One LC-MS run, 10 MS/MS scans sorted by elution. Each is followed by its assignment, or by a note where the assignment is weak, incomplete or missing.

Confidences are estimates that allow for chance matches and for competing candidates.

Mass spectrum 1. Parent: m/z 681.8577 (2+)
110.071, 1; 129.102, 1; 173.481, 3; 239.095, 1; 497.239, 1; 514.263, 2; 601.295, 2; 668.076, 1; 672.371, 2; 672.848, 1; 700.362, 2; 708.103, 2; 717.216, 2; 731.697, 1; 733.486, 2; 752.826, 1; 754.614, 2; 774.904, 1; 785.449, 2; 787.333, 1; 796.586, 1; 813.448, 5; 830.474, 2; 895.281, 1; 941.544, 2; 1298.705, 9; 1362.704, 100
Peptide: RLEDSVLKGM[Oxidation]QA
Confidence in the match: 0.90
Lower-ranked matches: -
Bond coverage: 5 of 11
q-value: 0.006
Source protein: Splicing regulator SDE2 (SDE2, Q6IQ49)
Residues: 166-177
Organism: Homo sapiens
Identified fragments:
497.239,b4-NH3
514.263,b4
601.295,b5
672.371,a6
672.848,prec-H2O^2
700.362,b6
785.449,a7
813.448,b7
941.544,b8
1362.704,prec

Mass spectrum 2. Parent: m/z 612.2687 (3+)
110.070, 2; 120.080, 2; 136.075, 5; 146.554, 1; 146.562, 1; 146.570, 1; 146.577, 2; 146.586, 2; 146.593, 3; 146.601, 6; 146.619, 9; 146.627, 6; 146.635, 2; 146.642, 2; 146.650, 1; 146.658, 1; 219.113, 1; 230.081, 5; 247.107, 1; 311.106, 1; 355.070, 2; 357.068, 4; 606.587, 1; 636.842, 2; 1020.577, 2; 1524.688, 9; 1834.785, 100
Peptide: YM[Oxidation]FQYDSTHGKFHGT
Confidence in the match: 0.60
Lower-ranked matches: -
Identified fragments:
110.070,Imm-H
120.080,Imm-F
136.075,Imm-Y
247.107,b2-CH4SO
311.106,b2
606.587,prec-NH3^3
1524.688,y13
1834.785,prec

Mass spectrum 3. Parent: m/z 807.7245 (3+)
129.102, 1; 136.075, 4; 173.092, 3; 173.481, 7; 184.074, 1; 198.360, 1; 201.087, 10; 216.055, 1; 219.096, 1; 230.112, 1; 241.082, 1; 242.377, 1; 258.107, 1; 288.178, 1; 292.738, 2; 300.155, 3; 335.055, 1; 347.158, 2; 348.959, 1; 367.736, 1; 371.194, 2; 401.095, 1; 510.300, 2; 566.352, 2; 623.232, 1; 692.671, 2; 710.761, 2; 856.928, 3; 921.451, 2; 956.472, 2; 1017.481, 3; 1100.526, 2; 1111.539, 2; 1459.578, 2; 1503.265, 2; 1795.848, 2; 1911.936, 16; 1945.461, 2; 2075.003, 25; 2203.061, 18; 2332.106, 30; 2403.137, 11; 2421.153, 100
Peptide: AEVAAGDDKKGIVDQSQQAYQEA
Confidence in the match: 0.90
Lower-ranked matches: -
Bond coverage: 8 of 22
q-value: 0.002
Source protein: 14-3-3 protein zeta/delta (YWHAZ, P63104)
Residues: 130-152
Organism: Homo sapiens
Identified fragments:
136.075,Imm-Y
173.092,a2
201.087,b2
219.096,y2
230.112,QE-CO internal
258.107,QE internal
300.155,b3
347.158,y3
371.194,b4
856.928,b17^2
956.472,b19^2
1017.481,y19-NH3^2
1911.936,b19
2075.003,b20
2203.061,b21
2332.106,b22
2421.153,prec

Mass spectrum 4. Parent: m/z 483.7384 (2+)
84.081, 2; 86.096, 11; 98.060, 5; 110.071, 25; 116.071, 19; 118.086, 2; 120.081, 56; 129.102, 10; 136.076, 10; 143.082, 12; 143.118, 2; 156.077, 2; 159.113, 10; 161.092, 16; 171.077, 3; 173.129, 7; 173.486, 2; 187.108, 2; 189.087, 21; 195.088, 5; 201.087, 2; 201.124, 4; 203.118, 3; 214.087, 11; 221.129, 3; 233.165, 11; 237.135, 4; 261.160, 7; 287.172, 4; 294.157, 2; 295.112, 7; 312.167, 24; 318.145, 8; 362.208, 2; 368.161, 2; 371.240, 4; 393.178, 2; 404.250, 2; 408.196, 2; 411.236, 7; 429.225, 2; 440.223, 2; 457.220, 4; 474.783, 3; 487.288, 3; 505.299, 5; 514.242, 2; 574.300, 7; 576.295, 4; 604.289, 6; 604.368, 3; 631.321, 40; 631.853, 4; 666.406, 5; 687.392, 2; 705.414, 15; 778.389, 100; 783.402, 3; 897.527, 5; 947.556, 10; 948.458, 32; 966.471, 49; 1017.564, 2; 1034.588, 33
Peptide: STFGYVHGV
Confidence in the match: 0.99
Lower-ranked matches: -
Bond coverage: 7 of 8
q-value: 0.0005
Source protein: V-type proton ATPase catalytic subunit A (ATP6V1A, P38606)
Residues: 16-24
Organism: Homo sapiens
Identified fragments:
110.071,Imm-H
118.086,y1
120.081,Imm-F
136.076,Imm-Y
161.092,a2
171.077,b2-H2O
189.087,b2
195.088,HG internal
237.135,VH internal
294.157,y3-H2O
312.167,y3
318.145,b3-H2O
368.161,FGY internal
393.178,b4
411.236,y4
440.223,y8^2
457.220,GYVH internal
574.300,y5
631.321,y6
778.389,y7
966.471,prec
Likely interfering peptide: FLTVTGKTV, charge 2, m/z 483.29; its peaks: b2 261.160, b3 362.208, y4 404.250, y5 505.299, y6 604.368, y7 705.414

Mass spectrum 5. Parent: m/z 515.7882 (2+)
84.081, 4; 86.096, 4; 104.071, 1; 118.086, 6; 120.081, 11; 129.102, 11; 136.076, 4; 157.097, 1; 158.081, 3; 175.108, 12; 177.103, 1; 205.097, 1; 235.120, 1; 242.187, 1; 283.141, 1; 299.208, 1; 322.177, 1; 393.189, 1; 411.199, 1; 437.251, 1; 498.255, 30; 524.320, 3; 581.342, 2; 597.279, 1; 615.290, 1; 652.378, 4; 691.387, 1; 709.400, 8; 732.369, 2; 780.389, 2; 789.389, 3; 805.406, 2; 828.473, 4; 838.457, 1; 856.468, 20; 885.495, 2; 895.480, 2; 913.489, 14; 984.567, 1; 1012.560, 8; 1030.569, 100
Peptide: KLGPGAGAGFGV
Confidence in the match: 0.99
Lower-ranked matches: -
Bond coverage: 8 of 11
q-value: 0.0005
Source protein: PHD finger protein 23 (PHF23, Q9BUL5)
Residues: 187-198
Organism: Homo sapiens
Identified fragments:
84.081,Imm-K-NH3
86.096,Imm-L/I
118.086,y1
120.081,Imm-F
157.097,y2-H2O
175.108,y2
242.187,b2
283.141,GPGA internal
299.208,b3
322.177,y3
411.199,PGAGAG internal
524.320,b6
581.342,b7
652.378,b8
691.387,b9-H2O
709.400,b9
732.369,y9
789.389,y10
828.473,a10
838.457,b10-H2O
856.468,b10
885.495,a11
895.480,b11-H2O
913.489,b11
1030.569,prec

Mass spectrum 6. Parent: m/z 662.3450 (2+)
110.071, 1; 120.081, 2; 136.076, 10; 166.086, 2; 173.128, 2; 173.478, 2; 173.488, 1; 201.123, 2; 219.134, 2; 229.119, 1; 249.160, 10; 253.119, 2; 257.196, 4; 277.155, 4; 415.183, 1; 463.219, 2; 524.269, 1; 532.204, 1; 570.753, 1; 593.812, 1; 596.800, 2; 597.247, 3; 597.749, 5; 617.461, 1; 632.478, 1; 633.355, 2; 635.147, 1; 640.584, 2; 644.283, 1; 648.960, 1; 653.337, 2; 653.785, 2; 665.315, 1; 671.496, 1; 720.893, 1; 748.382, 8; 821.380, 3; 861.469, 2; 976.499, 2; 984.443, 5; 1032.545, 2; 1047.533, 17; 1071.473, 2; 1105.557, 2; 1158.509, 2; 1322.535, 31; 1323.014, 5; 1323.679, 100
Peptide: YIADLDAKSGASL
Confidence in the match: 0.99
Lower-ranked matches: -
Bond coverage: 7 of 12
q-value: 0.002
Source protein: ATP-citrate synthase (ACLY, P53396)
Residues: 252-264
Organism: Homo sapiens
Identified fragments:
136.076,Imm-Y
201.123,y2-H2O
219.134,y2
249.160,a2
277.155,b2
415.183,ADLD internal
463.219,b4
524.269,y11^2
596.800,b12^2
633.355,y7
653.337,prec-H2O^2
748.382,y8
861.469,y9
976.499,y10
1047.533,y11
1105.557,b11
1323.679,prec

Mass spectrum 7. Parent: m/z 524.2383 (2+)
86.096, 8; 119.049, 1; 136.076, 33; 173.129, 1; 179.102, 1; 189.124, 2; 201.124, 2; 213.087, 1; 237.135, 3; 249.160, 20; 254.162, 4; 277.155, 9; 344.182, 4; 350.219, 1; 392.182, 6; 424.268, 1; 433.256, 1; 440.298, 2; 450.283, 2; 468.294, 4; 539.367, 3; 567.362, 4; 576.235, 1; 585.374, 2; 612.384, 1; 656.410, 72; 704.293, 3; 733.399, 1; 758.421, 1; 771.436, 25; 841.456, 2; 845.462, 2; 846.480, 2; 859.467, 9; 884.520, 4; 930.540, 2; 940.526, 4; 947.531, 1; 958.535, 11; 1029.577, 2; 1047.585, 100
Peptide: AM[Oxidation]DEIQPDL
Confidence in the match: 0.90
Lower-ranked matches: -
Bond coverage: 2 of 8
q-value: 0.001
Source protein: Vacuolar protein sorting-associated protein 28 homolog (VPS28, Q9UK41)
Residues: 149-157
Organism: Homo sapiens
Identified fragments:
86.096,Imm-L/I
344.182,y3
576.235,b5
704.293,b6

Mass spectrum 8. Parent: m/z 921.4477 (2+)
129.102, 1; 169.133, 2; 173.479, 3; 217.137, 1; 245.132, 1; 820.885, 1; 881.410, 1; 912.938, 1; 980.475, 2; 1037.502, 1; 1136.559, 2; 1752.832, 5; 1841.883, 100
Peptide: LMYESEKVGVASSEELA
Confidence in the match: 0.90
Lower-ranked matches: -
Bond coverage: 6 of 16
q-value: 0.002
Source protein: Synaptosomal-associated protein 29 (SNAP29, O95721)
Residues: 66-82
Organism: Homo sapiens
Identified fragments:
217.137,a2
245.132,b2
881.410,b7
912.938,prec-NH3^2
980.475,b8
1037.502,b9
1136.559,b10
1752.832,b16
1841.883,prec

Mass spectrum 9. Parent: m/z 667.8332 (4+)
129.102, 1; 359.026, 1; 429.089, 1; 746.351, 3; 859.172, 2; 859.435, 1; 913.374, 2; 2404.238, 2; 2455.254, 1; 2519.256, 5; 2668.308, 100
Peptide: [Acetyl]-M[Oxidation]ERASLIQKAKLAEQAERYEDM
Confidence in the match: 0.60
Lower-ranked matches: -
Identified fragments:
746.351,b6
859.435,b7
913.374,y7
2404.238,b20
2455.254,b21-CH4SO
2519.256,b21
2668.308,prec

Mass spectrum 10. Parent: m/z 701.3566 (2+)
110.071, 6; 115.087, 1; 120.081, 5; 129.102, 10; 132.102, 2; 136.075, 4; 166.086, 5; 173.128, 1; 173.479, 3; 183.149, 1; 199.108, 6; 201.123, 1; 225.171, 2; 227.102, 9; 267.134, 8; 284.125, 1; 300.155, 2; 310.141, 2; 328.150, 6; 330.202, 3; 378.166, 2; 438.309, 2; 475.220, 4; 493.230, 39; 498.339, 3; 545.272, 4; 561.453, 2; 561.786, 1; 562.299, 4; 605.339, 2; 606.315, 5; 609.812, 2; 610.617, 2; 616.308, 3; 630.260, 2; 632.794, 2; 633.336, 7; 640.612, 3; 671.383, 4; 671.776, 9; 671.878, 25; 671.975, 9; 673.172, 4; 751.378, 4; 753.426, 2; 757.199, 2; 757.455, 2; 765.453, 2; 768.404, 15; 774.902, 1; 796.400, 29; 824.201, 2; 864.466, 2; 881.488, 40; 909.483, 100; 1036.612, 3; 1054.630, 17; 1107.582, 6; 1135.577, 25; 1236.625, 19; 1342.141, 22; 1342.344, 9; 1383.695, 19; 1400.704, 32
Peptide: RLYEAYLPETF
Confidence in the match: 0.99
Lower-ranked matches: -
Bond coverage: 6 of 10
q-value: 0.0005
Source protein: Stromal membrane-associated protein 2 (SMAP2, Q8WU79)
Residues: 91-101
Organism: Homo sapiens
Identified fragments:
120.081,Imm-F
136.075,Imm-Y
166.086,y1
199.108,PE-CO internal
227.102,PE internal
267.134,y2
310.141,PET-H2O internal
328.150,PET internal
378.166,y3-H2O
475.220,y4-H2O
493.230,y4
545.272,b4-NH3
562.299,b4
605.339,a5
606.315,y5
609.812,b10-H2O^2
616.308,b5-NH3
633.336,b5
768.404,a6
796.400,b6
881.488,a7
909.483,b7
1107.582,a9
1135.577,b9
1236.625,b10

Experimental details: Biological source: Homo sapiens. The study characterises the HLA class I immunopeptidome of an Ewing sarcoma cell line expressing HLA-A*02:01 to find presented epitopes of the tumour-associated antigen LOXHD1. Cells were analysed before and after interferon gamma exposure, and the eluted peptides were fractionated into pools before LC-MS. Experimental condition: run type: fraction series; strain: SK-N-MC expressing HLA-A*02:01; material: cells; health: Ewing sarcoma; treatment: untreated; extract: HLA class I peptides (bb7.2 immunoprecipitation); fraction: 9. There was no protease digestion in this experiment. Which instrument? Orbitrap Fusion.